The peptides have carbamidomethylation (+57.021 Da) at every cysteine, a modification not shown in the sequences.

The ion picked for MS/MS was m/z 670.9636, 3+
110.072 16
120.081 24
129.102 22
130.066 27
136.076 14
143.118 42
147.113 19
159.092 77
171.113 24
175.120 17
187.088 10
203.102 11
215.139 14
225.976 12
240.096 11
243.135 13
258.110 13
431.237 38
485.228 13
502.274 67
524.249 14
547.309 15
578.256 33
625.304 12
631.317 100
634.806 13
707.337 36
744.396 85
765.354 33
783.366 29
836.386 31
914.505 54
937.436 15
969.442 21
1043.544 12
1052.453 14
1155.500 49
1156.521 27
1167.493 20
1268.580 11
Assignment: GLEQVWMDDTECTGLEK (0.99)
PTMs: only the fixed ones
Formula: C84H131N21O32S2
Precursor mass error: -1.0 ppm
Intensity explained: 31%
Cleavages seen: 8 of 16
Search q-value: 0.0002
Neutral mass: 2009.869 Da
Stretches of unproven order: G1-L2, E3-M7, T13-E16
Identified fragments:
110.072 16 ?
120.081 24 ?
129.102 22 y1-H2O
130.066 27 y2-NH3^2+
136.076 14 ?
143.118 42 a2
147.113 19 y1
159.092 77 W immonium
171.113 24 b2
175.120 17 ?
187.088 10 ?
203.102 11 ?
215.139 14 ?
225.976 12 ?
240.096 11 ?
243.135 13 ?
258.110 13 ?
431.237 38 ?
485.228 13 ?
502.274 67 ?
524.249 14 ?
547.309 15 y5
578.256 33 ?
625.304 12 ?
631.317 100 ?
634.806 13 ?
707.337 36 y6
744.396 85 ?
765.354 33 ?
783.366 29 ?
836.386 31 y7
914.505 54 ?
937.436 15 y8
969.442 21 ?
1043.544 12 ?
1052.453 14 y9
1155.500 49 ?
1156.521 27 ?
1167.493 20 y10
1268.580 11 ?
Likely also present: SEHAVTSAWEGLLEAGQAR (3+), giving 175.120 y1, 431.237 y4, 502.274 y5, 524.249 b5, 631.317 y6, 744.396 y7, 783.366 b8, 914.505 y9, 969.442 b9, 1043.544 y10

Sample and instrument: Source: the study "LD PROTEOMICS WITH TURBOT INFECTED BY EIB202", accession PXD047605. The sample was prepared from Scophthalmus maximus. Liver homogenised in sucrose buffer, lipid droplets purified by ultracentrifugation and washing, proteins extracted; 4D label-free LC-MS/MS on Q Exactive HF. Sample conditions: material: liver lipid droplets; time: 48 hours post-injection; treatment: PBS injection (control). Enzyme: trypsin. Fragmentation was carried out by HCD, with Q Exactive HF as the instrument.